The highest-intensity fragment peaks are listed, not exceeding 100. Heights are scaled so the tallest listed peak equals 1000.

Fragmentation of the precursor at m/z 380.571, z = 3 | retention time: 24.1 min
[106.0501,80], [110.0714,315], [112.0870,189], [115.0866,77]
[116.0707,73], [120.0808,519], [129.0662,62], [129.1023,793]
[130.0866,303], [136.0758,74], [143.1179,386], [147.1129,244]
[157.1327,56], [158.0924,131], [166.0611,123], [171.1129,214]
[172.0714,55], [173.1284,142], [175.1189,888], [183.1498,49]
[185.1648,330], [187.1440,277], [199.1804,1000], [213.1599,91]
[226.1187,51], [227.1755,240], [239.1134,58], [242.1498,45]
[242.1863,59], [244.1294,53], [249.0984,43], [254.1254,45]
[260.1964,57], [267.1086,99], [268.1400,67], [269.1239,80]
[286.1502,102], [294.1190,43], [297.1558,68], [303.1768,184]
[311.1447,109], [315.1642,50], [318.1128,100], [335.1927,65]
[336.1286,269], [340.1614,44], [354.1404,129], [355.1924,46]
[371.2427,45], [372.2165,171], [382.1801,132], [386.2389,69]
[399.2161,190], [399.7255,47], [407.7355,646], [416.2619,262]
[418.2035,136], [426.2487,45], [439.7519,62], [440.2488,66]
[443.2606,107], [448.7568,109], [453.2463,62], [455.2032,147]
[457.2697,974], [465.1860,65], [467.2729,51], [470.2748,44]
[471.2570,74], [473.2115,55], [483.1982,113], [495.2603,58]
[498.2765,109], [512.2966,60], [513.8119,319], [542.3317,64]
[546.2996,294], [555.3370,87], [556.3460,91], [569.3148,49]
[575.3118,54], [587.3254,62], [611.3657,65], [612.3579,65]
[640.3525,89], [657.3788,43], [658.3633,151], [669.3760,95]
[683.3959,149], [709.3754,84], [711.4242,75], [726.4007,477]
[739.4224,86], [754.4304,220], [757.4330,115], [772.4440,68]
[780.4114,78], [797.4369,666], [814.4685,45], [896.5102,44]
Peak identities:
| m/z | ion |
|---|---|
| 175.1189 | y1 +R |
| 303.1768 | y2 +Q |
| 416.2619 | y3 +I |
| 372.2165 | y6++ +GNR |
| 814.4685 | y7 +A |
| 407.7355 | y7++ |
| 457.2697 | y8++ +V |
| 513.8119 | y9++ +L |
| 227.1755 | b2 +LL |
| 158.0924 | y1-NH3 |
| 286.1502 | y2-NH3 |
| 555.3370 | y4-NH3 |
| 669.3760 | y5-NH3 |
| 335.1927 | y5-NH3++ |
| 726.4007 | y6-NH3 |
| 797.4369 | y7-NH3 |
| 896.5102 | y8-NH3 |
| 448.7568 | y8-NH3++ |
| 199.1804 | a2 |
| 129.0662 | int AG |
| 143.1179 | int VA-CO |
| 171.1129 | int VA |
| 172.0714 | int GN |
| 185.1648 | int LV-CO |
| 213.1599 | int LV |
| 242.1498 | int IQ |
| 512.2966 | int NRIQ |
| 112.0870 | imm. R-NH3 |
Hits:
1. LLVAGNRIQR: 0.99
Modifications: none
Formula: C49H90N18O13
Measured neutral mass: 1138.691 Da

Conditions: Sample conditions: run type: standard. Method used for fragmentation: HCD. Material: synthetic peptides.